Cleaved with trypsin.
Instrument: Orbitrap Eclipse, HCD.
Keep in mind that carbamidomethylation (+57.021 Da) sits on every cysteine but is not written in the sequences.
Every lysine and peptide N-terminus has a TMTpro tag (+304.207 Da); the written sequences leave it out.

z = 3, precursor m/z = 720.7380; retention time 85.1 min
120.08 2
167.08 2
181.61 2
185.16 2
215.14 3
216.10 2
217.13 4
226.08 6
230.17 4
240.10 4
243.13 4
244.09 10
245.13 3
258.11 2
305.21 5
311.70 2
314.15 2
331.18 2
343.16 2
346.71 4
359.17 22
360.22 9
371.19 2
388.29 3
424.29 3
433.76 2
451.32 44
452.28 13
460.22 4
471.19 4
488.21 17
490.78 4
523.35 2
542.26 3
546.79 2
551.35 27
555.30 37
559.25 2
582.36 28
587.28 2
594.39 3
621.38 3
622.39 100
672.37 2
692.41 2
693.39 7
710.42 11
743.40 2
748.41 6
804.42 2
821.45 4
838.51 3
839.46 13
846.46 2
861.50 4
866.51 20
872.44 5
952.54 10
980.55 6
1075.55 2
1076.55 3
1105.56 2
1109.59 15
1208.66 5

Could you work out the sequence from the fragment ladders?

The precursor ion at m/z 720.7380 carries charge 3+, so its neutral mass is 2159.192 Da.

For the y series, read from the C-terminus and start from water plus a proton (19.018):
y1 451.32: +432.30 = K(+304.21)
y2 582.36: +131.04 = M
y3 710.42: +128.06 = Q
y4 839.46: +129.04 = E
y5 952.54: +113.08 = L/I
The last y ion falls 1207.66 short of MH+, which corresponds to an open gap

b series read N-terminus first; origin at a proton (1.007):
b1 452.28: +451.27 = F with the terminal +304.21
b2 551.35: +99.07 = V
b3 622.39: +71.04 = A
b5 866.51: +244.12 = a gap consistent with F + P, or L/I + M
b6 980.55: +114.04 = N
b7 1109.59: +129.04 = E
b8 1208.66: +99.07 = V

From these steps alone: FVA(244.12 Da)NEVLEQMK. I and L are not distinguished.

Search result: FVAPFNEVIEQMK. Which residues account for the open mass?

PF accounts for the 244.12 gap (calc. 244.121).
Peptide mass: 2159.195 Da (calculated).

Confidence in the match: 99%
Annotated peaks:
622.39 → b3
451.32 → y1
582.36 → y2
551.35 → b2
359.17 → int PFN
866.51 → b5
488.21 → int PFNE
1109.59 → b7
452.28 → b1
839.46 → y4
710.42 → y3
244.09 → int NE
952.54 → y5
693.39 → y3-NH3
226.08 → int NE-H2O
980.55 → b6
305.21 → cleaved tag
1208.66 → b8
243.13 → int IE
821.45 → y4-H2O
217.13 → int PF-CO
240.10 → int EQ-H2O
245.13 → int PF
424.29 → a1
215.14 → int IE-CO
838.51 → a5
594.39 → a3
692.41 → y3-H2O
343.16 → int NEV
258.11 → int EQ
216.10 → int NE-CO
523.35 → a2
371.19 → int IEQ
587.28 → int PFNEV
120.08 → F immonium